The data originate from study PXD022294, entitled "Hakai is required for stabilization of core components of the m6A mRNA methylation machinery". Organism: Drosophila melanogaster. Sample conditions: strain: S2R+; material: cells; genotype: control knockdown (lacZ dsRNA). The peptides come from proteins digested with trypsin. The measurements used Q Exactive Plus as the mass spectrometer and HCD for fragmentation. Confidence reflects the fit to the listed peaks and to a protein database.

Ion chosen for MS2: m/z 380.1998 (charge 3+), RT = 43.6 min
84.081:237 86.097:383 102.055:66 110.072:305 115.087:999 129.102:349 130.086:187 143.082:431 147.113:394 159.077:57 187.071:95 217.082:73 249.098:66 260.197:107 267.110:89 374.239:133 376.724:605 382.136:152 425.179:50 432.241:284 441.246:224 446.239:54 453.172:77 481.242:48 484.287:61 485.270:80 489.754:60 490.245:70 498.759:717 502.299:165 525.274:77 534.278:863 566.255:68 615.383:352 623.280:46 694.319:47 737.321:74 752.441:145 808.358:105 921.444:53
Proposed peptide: AADEHLQNLK [0.99]
Mass error: -0.2 ppm
Intensity explained: 93%
Source protein: Vinculin (Vinc, O46037)
Position in protein: 576-585
Protein's organism: Drosophila melanogaster
Precursor neutral mass: 1137.578 Da
Order not fixed by the main ion series: none
What each peak is: {"Imm-K-NH3": 84.081, "Imm-L/I": 86.097, "Imm-E": 102.055, "Imm-H": 110.072, "a2": 115.087, "y1-H2O": 129.102, "y1-NH3": 130.086, "b2": 143.082, "y1": 147.113, "internal AD-CO": 159.077, "internal AD": 187.071, "internal EH-H2O": 249.098, "y2": 260.197, "internal EH": 267.110, "y3": 374.239, "y6++": 376.724, "internal DEH": 382.136, "y7-H2O++": 432.241, "y7++": 441.246, "internal ADEH": 453.172, "y4-H2O": 484.287, "y4-NH3": 485.270, "y8-H2O++": 489.754, "y8-NH3++": 490.245, "y8++": 498.759, "y4": 502.299, "y9-H2O++": 525.274, "y9++": 534.278, "y5": 615.383, "y6": 752.441}